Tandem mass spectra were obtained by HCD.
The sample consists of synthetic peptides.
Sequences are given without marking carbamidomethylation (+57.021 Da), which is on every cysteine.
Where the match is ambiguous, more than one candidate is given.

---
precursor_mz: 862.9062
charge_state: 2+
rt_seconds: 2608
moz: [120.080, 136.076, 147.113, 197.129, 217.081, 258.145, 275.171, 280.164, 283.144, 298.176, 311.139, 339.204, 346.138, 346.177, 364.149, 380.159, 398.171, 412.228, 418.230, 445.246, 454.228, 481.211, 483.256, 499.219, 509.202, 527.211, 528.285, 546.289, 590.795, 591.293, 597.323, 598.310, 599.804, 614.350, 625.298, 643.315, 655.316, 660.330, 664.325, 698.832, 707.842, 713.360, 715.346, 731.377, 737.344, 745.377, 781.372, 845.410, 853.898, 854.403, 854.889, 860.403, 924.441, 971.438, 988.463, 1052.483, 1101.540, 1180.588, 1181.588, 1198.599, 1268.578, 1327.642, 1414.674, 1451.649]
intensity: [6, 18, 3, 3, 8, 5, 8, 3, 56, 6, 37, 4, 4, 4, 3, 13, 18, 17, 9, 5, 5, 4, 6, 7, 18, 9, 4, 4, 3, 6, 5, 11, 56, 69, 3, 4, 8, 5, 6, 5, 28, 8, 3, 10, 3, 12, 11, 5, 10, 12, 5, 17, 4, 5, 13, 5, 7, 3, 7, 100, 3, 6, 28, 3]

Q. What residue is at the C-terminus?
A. Lysine, symbol K.

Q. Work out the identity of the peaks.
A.
mz,ion
147.11,y1
275.17,y2
412.23,y3
598.31,y4
745.38,y5
860.40,y6
988.46,y7
1101.54,y8
1198.60,y9
599.80,y9 2+
1327.64,y10
664.33,y10 2+
1414.67,y11
707.84,y11 2+
781.37,y12 2+
311.14,b2
398.17,b3
527.21,b4
737.34,b6
258.15,y2-NH3
971.44,y7-NH3
1180.59,y9-H2O
590.80,y9-H2O 2+
591.29,y9-NH3 2+
655.32,y10-H2O 2+
698.83,y11-H2O 2+
380.16,b3-H2O
509.20,b4-H2O
283.14,a2
499.22,a4
853.90,parent-H2O 2+
217.08,int. SE
339.20,int. PLQ
346.14,int. FSE-H2O
364.15,int. FSE
454.23,int. PLQD
120.08,imm. F
136.08,imm. Y
854.40,parent-H2O 2+ 13C

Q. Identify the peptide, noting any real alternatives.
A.
#1 YFSEPLQDFWHQK 99%

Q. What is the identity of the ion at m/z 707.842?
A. The peak at m/z 707.842 is the ion y11 2+, which here means the last 11 residues (SEPLQDFWHQK), charge 2+.

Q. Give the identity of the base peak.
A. That peak, m/z 1198.599, is y9: the last 9 residues (PLQDFWHQK), charge 1+.